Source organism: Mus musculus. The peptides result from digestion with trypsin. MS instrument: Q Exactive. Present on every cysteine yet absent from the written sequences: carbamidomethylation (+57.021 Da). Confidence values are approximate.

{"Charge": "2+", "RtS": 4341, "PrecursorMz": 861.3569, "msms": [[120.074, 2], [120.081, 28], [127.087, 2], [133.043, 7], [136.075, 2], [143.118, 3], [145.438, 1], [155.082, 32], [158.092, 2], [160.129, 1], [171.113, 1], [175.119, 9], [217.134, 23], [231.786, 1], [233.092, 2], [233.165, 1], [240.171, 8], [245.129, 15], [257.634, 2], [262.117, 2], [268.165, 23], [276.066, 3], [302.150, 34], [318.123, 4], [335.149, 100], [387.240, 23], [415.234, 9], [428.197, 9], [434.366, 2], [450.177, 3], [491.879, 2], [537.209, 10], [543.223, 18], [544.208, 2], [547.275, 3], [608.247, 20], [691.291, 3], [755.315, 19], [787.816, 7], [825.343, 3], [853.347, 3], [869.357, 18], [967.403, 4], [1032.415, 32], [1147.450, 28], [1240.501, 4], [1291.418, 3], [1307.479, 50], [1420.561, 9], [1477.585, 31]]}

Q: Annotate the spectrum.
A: 175.119 y1; 335.149 y2; 450.177 y3; 537.209 y4; 608.247 y5; 755.315 y6; 869.357 y7; 1032.415 y8; 1147.450 y9; 1307.479 y10; 1420.561 y11; 1477.585 y12; 787.816 y13 2+; 245.129 b2; 302.150 b3; 415.234 b4; 967.403 b8; 158.092 y1-NH3; 318.123 y2-NH3; 217.134 a2; 387.240 a4; 127.087 int(PG-CO); 143.118 int(GL-CO); 155.082 int(PG); 171.113 int(GL); 262.117 int(NF); 268.165 int(PGL); 276.066 int(CD); 428.197 int(PGLC); 543.223 int(PGLCD); 120.081 F immonium; 133.043 C(cam) immonium; 136.075 Y immonium

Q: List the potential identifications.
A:
- FPGLCDYNFASDCR, 0.99

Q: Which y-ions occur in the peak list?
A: y1, y2, y3, y4, y5, y6, y7, y8, y9, y10, y11, y12 and y13.

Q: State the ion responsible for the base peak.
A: Assignment for m/z 335.149: y2, i.e. the last 2 residues (CR), charge 1+.

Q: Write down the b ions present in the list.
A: b2, b3, b4 and b8.